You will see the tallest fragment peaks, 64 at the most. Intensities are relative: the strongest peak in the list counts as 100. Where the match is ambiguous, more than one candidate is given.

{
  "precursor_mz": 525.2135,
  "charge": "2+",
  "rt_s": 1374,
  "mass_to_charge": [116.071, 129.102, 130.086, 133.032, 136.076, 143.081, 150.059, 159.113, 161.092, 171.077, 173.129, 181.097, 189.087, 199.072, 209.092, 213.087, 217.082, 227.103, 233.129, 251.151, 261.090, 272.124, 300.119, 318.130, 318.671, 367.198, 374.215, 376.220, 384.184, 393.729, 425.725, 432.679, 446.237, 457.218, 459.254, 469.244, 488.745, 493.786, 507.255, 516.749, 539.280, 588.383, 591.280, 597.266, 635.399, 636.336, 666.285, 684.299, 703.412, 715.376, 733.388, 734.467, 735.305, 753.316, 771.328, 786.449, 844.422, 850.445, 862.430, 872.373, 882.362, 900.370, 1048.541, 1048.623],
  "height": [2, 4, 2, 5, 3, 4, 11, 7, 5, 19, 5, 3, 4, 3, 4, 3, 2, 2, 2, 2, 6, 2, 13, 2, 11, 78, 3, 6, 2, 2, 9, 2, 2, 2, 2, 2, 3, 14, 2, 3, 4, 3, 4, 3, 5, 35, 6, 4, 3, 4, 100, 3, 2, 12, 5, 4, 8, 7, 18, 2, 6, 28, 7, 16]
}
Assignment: HLDGSSSSEM
Chance of being right: 99%
Also possible: none
Modified residues: none
Molecular formula: C40H64N12O19S
Share of listed intensity explained: 16%
Cleavages seen: 5 of 9
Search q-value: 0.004
Protein's organism: Homo sapiens
Observed mass: 1048.412 Da
Identified fragments: 150.06 = y1, 251.15 = b2, 597.27 = b6, 684.30 = b7, 771.33 = b8, 900.37 = b9, 261.09 = y2-H2O, 666.29 = b7-H2O, 753.32 = b8-H2O, 882.36 = b9-H2O, 872.37 = a9
Further peaks fit a co-eluting peptide: TVM[Oxidation]DKTRAL, 2+, precursor 525.78. Ions: 588.38 = y5, 591.28 = b5, 703.41 = y6, 850.45 = y7

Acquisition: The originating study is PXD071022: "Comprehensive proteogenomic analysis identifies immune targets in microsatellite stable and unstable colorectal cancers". Organism: Homo sapiens. Sample conditions: material: primary tumor tissue (colon); clinical group: gastrointestinal stromal tumor; extract: HLA class I peptides (W6/32 immunoprecipitation). These peptides were analyzed without prior protease digestion. The measurements were made on Orbitrap Ascend.